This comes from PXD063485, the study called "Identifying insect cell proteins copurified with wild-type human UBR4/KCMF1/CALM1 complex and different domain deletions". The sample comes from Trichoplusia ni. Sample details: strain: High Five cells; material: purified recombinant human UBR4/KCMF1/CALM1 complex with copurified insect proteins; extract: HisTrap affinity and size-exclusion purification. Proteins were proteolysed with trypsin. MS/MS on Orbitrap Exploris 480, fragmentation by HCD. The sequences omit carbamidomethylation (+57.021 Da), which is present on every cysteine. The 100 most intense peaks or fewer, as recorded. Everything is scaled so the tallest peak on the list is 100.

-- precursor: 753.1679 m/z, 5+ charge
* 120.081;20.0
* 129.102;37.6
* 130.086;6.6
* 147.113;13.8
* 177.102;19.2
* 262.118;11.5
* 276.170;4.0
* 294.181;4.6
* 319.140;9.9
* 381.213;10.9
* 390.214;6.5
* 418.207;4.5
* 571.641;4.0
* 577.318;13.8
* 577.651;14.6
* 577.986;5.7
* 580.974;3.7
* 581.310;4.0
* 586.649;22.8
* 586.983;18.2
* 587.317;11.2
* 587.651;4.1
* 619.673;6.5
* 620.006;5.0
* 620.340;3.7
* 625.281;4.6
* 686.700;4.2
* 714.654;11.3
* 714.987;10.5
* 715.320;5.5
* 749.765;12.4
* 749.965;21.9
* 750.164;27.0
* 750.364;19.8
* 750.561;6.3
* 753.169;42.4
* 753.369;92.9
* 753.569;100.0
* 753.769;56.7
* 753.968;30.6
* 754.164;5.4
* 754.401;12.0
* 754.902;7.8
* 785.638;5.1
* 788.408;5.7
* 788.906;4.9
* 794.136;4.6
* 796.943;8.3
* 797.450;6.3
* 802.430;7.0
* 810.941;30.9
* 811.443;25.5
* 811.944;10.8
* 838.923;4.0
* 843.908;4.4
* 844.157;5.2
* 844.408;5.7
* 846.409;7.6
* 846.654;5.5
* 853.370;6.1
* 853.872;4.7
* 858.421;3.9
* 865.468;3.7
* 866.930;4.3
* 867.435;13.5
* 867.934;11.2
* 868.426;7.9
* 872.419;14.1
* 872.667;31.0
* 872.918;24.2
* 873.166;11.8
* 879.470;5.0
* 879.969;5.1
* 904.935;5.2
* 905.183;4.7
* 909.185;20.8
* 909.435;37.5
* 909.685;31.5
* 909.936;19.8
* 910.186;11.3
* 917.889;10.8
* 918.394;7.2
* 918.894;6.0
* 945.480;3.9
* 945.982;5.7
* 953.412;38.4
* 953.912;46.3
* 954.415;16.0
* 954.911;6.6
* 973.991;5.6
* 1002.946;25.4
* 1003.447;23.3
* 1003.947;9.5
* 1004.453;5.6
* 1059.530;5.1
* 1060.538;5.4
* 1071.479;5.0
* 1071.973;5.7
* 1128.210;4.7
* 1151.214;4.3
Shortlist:
* KFNAEVHRAHIFGLHVAEYMRSLEADDEDSFK (99%)
Calculated monoisotopic mass: 3760.8056 Da
Bonds covered: 11 of 31
Precursor neutral mass: 3760.803 Da
Residues whose order the peaks leave open: K1-F2, A4-L14, Y19-D27, E28-D29
Labelled peaks:
ion	m/z
imm. F	120.081
y1-H2O	129.102
y1-NH3	130.086
y1	147.113
b2	276.170
y2	294.181
y3	381.213
b3	390.214
b15+++	586.649
b15+++ M+1	586.983
b15+++ M+2	587.317
b15+++ M+3	587.651
b16+++	619.673
b16+++ M+1	620.006
b16+++ M+2	620.340
y5	625.281
y18+++	714.654
y18+++ M+1	714.987
y18+++ M+2	715.320
parent-NH3^5	749.765
parent-NH3^5 M+1	749.965
parent-NH3^5 M+2	750.164
parent-NH3^5 M+3	750.364
parent^5	753.169
parent^5 M+1	753.369
parent^5 M+2	753.569
parent^5 M+3	753.769
b14-NH3++	802.430
b14++	810.941
b14++ M+1	811.443
b14++ M+2	811.944
y14++	853.370
y14++ M+1	853.872
b15++	879.470
b15++ M+1	879.969
y15++	917.889
y15++ M+1	918.394
y15++ M+2	918.894
y16++	953.412
y16++ M+1	953.912
y16++ M+2	954.415
y16++ M+3	954.911
y17++	1002.946
y17++ M+1	1003.447
y17++ M+2	1003.947
y17++ M+3	1004.453
y18++	1071.479
y18++ M+1	1071.973